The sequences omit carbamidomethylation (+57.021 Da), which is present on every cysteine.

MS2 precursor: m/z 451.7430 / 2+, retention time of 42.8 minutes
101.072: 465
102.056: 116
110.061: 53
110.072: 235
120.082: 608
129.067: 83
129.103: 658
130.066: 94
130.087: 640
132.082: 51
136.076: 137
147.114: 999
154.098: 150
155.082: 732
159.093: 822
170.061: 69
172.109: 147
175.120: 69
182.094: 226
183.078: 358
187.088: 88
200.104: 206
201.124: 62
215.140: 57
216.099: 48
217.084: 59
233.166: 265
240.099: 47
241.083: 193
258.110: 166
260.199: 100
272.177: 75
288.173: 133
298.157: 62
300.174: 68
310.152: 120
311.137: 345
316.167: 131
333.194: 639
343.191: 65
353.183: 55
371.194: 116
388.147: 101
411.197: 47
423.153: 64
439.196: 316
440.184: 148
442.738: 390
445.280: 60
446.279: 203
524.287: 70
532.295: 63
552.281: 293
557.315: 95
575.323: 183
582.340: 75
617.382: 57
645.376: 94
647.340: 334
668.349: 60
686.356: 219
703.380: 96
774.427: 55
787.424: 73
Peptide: QAQELWK (99%)
Modified residues: none
Formula: C41H63N11O12
Calculated mass: 901.4658 Da
Intensity explained: 65%
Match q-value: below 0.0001
Source protein: Peroxisomal catalase (CAT1, O13289)
Position in protein: 422-428
Observed mass: 901.471 Da
Fragment matches: 101.072 (a1), 102.056 (immonium E), 129.103 (y1-H2O), 130.087 (y1-NH3), 147.114 (y1), 159.093 (immonium W), 172.109 (a2), 182.094 (b2-H2O), 183.078 (b2-NH3), 200.104 (b2), 240.099 (internal QE-H2O), 258.110 (internal QE), 272.177 (internal LW-CO), 300.174 (internal LW), 310.152 (b3-H2O), 311.137 (b3-NH3), 316.167 (y2-NH3), 333.194 (y2), 343.191 (y5-H2O^2+), 353.183 (internal QEL-H2O), 371.194 (internal QEL), 439.196 (b4-H2O), 440.184 (b4-NH3), 442.738 (p-H2O^2+), 446.279 (y3), 552.281 (b5-H2O), 557.315 (y4-H2O), 575.323 (y4), 686.356 (y5-NH3), 703.380 (y5)

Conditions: Derived from Candida albicans. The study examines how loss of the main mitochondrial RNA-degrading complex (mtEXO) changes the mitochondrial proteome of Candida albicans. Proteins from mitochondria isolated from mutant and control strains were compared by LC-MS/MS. Sample details: material: isolated mitochondria; extract: FASP trypsin digest. The peptides come from proteins digested with trypsin. Spectra from LTQ Orbitrap Elite, fragmentation method HCD.